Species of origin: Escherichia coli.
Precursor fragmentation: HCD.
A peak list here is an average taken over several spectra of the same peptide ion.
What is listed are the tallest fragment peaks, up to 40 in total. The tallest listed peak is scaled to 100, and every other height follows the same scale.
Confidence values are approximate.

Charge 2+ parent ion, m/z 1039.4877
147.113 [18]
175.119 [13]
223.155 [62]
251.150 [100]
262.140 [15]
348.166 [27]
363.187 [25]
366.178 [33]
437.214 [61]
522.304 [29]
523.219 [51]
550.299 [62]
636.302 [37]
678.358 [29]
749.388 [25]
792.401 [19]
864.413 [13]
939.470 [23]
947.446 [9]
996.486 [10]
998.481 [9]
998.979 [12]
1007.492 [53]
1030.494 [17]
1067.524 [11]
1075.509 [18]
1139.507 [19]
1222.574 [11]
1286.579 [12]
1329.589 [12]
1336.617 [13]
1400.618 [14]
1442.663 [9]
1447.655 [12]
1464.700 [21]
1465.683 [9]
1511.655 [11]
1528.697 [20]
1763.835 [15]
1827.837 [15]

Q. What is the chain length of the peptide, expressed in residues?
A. It contains 18 residues.

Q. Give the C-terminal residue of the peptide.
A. Lysine (K).

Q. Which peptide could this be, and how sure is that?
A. HLDAIQNFGAM(ox)DILC(cam)TDK
Conf.: firm, 99%
Competing matches: none found

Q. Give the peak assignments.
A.
147.113: y1
223.155: a2
251.150: b2
262.140: y2
348.166: b3-H2O
363.187: y3
366.178: b3
437.214: b4
522.304: a5
523.219: y4
550.299: b5
636.302: y5
678.358: b6
749.388: y6
792.401: b7
864.413: y7
939.470: b8
947.446: y8-CH4SO
996.486: b9
1007.492: p-CH4SO(2+)
1067.524: b10
1075.509: y10-CH4SO
1139.507: y10
1222.574: y11-CH4SO
1286.579: y11
1329.589: b12
1336.617: y12-CH4SO
1400.618: y12
1442.663: b13
1511.655: y13-NH3
1763.835: y16-CH4SO
1827.837: y16

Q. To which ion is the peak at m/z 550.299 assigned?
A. m/z 550.299 is labelled b5, which refers to the first 5 residues (HLDAI), charge 1+.